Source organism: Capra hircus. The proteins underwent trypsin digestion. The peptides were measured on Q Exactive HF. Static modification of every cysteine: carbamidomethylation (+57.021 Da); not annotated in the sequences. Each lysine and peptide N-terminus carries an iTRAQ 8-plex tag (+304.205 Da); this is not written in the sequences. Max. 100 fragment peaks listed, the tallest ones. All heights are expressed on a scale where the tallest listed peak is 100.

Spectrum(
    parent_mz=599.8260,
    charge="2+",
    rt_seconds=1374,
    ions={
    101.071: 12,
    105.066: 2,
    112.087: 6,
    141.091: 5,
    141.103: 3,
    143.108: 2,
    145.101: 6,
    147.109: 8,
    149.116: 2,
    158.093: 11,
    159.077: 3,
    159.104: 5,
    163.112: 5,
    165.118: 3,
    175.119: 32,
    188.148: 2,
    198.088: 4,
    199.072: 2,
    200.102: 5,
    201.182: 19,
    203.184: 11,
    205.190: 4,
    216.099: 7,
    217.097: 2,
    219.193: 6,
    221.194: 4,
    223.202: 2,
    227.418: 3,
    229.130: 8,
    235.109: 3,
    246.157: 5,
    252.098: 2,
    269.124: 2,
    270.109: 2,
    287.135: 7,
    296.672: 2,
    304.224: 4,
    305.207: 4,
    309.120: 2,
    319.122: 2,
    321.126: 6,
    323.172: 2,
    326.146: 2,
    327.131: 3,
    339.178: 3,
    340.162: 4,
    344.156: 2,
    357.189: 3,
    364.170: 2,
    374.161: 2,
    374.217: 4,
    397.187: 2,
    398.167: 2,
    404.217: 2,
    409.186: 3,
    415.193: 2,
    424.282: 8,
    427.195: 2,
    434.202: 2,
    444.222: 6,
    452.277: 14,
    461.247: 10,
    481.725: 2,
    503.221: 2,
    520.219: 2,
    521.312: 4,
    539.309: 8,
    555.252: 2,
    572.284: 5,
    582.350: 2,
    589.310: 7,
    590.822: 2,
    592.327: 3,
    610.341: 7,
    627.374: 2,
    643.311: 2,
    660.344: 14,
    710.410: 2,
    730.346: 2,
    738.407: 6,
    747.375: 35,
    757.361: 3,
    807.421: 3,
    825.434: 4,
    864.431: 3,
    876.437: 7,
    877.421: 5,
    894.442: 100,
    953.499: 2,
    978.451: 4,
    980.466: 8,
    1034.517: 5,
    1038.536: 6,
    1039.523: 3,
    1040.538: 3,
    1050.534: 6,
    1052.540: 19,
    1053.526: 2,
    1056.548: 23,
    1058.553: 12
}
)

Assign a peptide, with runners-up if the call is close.
#1 FSAQSQAR (confidence 99%)

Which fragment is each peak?
y7 = 747.375, y1 = 175.119, b1 = 452.277, y6 = 660.344, immonium Q = 101.071, y1-NH3 = 158.093, y4 = 461.247, y2-NH3 = 229.130, b2 = 539.309, a1 = 424.282, internal-SAQ = 287.135, y5 = 589.310, b3 = 610.341, b4 = 738.407, immonium R-NH3 = 112.087, y4-NH3 = 444.222, y2 = 246.157, y5-NH3 = 572.284, b5 = 825.434, b2-H2O = 521.312, y3 = 374.217, b5-H2O = 807.421, y3-NH3 = 357.189, a3 = 582.350, y7-NH3 = 730.346, internal-QSQ = 344.156, internal-SAQ-H2O = 269.124, b6 = 953.499, internal-AQSQ = 415.193, a4 = 710.410, y6-NH3 = 643.311, internal-QSQ-H2O = 326.146, prec-H2O^2 = 590.822

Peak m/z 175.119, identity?
The ion y1 gives the peak at m/z 175.119; it corresponds to the last residue (R), charge 1+.

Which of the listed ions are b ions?
b1, b2, b3, b4, b5 and b6.

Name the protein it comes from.
Integrin subunit alpha 10 (ITGA10, A0A452GA79), residues 7 to 14.